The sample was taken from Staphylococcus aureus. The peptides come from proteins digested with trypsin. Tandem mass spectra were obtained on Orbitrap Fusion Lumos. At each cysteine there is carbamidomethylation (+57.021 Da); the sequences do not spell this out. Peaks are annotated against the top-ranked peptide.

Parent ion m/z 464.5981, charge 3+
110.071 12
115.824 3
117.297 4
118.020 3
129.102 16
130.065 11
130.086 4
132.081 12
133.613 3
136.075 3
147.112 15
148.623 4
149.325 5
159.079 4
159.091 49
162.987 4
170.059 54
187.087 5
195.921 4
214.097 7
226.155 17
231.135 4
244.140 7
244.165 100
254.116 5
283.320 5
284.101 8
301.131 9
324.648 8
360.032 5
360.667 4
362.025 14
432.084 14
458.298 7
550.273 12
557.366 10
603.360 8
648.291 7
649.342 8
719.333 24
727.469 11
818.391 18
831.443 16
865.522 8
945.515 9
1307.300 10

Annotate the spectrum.
147.112: y1 | 244.165: y2 | 458.298: y4 | 557.366: y5 | 727.469: y7 | 603.360: y11++ | 301.131: b2 | 129.102: y1-H2O | 130.086: y1-NH3 | 226.155: y2-H2O | 284.101: b2-NH3 | 648.291: b5-NH3 | 324.648: b5-NH3++ | 719.333: b6-NH3 | 818.391: b7-NH3 | 110.071: imm(H) | 159.091: imm(W)

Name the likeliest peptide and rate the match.
WNVQHAVVTIPK (prob. 99%)

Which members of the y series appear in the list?
y1, y2, y4, y5, y7 and y11.